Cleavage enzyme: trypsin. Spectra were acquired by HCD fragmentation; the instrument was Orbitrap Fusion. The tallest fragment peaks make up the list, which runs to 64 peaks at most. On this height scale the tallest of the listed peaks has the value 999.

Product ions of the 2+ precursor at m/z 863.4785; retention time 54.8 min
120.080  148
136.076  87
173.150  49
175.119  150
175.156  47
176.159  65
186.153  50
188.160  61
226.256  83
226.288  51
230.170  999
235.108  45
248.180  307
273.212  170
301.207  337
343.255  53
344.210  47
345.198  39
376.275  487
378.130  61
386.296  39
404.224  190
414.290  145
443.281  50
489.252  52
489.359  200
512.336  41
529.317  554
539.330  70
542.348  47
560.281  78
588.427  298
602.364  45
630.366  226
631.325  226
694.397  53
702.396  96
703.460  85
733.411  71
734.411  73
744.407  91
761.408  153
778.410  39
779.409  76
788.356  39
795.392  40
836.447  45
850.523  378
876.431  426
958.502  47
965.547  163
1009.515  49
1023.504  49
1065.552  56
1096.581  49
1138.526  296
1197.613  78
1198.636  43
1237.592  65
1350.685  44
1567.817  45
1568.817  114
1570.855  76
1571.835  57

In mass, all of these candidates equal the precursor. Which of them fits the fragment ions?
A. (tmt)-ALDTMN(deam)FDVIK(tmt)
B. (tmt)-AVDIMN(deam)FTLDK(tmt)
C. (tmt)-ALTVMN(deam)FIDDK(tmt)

A. Number of matched b and y ions: 17 for A, 3 for B and 4 for C.

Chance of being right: 99%
Interpreted peaks: 376.275 (y1) | 489.359 (y2) | 588.427 (y3) | 703.460 (y4) | 850.523 (y5) | 965.547 (y6) | 1096.581 (y7) | 301.207 (b1) | 414.290 (b2) | 529.317 (b3) | 630.366 (b4) | 761.408 (b5) | 876.431 (b6) | 1023.504 (b7) | 1138.526 (b8) | 1237.592 (b9) | 1350.685 (b10) | 273.212 (a1) | 386.296 (a2) | 733.411 (a5) | 378.130 (int N(deam)FD) | 120.080 (Imm-F) | 230.170 (intact tag)